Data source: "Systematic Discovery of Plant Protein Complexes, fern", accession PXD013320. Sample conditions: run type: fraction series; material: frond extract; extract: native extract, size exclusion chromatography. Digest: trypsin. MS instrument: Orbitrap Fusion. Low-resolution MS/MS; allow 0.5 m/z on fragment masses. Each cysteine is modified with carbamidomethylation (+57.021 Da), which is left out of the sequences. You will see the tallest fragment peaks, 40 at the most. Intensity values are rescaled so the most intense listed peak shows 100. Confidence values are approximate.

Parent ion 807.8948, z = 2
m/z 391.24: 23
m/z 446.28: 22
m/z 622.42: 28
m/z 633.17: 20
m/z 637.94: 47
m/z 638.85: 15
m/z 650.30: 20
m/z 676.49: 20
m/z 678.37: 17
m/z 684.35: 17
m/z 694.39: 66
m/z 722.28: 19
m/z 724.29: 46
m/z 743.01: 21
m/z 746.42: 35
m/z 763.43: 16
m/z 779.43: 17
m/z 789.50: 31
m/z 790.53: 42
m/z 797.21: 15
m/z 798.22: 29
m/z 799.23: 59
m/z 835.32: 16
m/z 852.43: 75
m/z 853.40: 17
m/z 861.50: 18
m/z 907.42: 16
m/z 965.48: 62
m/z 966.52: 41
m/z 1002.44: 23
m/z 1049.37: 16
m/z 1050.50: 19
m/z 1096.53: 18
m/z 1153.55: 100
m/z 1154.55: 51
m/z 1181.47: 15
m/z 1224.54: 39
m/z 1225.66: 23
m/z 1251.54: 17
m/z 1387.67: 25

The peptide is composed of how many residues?
Length: 14 residues.

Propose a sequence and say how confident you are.
INYAGMLQYDGELK
How sure: 99%

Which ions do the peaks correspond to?
- 391.24: b3
- 446.28: y4
- 633.17: b6-NH3
- 650.30: b6
- 694.39: y12++
- 724.29: y6
- 763.43: b7
- 799.23: precursor-H2O++
- 835.32: y7-NH3
- 852.43: y7
- 853.40: y7 13C
- 965.48: y8
- 966.52: y8 13C
- 1096.53: y9
- 1153.55: y10
- 1154.55: y10 13C
- 1224.54: y11
- 1225.66: y11 13C
- 1387.67: y12

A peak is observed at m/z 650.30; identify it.
The peak at m/z 650.30 comes from b6, that is, the first 6 residues (INYAGM), charge 1+.

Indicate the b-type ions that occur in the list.
b3, b6 and b7.

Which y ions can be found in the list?
y4, y6, y7, y8, y9, y10, y11 and y12.